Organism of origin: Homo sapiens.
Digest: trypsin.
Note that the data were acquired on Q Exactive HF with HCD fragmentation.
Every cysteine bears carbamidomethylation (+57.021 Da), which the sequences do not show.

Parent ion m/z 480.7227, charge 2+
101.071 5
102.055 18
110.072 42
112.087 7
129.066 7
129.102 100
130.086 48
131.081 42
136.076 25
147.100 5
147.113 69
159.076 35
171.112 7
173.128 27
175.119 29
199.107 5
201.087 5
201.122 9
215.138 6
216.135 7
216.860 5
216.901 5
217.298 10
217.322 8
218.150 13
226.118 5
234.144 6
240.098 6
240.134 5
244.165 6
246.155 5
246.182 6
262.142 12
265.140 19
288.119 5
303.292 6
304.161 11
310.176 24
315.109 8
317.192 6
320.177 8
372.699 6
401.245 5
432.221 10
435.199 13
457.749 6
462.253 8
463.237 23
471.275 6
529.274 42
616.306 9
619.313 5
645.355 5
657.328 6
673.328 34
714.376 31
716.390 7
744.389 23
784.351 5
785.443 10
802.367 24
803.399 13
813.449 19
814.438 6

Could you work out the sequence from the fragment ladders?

The neutral mass of the precursor (m/z 480.7227, 2+) is 959.431 Da.

y ladder as read from the C-terminus, with water plus a proton (19.018) as the base:
y1 175.119: +156.101 = R
y2 304.161: +129.042 = E
y? 432.221: +128.060 = a gap (could be Q, or A + G, in either order)
y? 529.274: +97.053 = P
y? 616.306: +87.032 = S
y? 673.328: +57.022 = G
y? 802.367: +129.039 = E
End of the y ladder to MH+: 158.07 = a gap (could be A + S, or G + T, in either order)

b fragments, read from the N-terminus, starting with one proton (1.007):
b2 159.076: +158.069 = a gap (could be A + S, or G + T, in either order)
b3 288.119: +129.043 = E

Combined: <158.069>EGSP<128.060>ER. These steps give only the mass of each gap.

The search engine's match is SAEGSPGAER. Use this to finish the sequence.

The gap of 158.069 is SA, calculated 158.069.
The gap of 128.060 is GA, calculated 128.059.
Peptide mass: 959.431 Da (calculated).

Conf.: firm, 99%
Fragment assignments: y1 = 175.12, y2 = 304.16, y4 = 432.22, y5 = 529.27, y5++ = 265.14, y6 = 616.31, y7 = 673.33, y8 = 802.37, b2 = 159.08, b3 = 288.12, y8-H2O = 784.35, a2 = 131.08, internal PGA = 226.12, imm(E) = 102.06, imm(R-NH3) = 112.09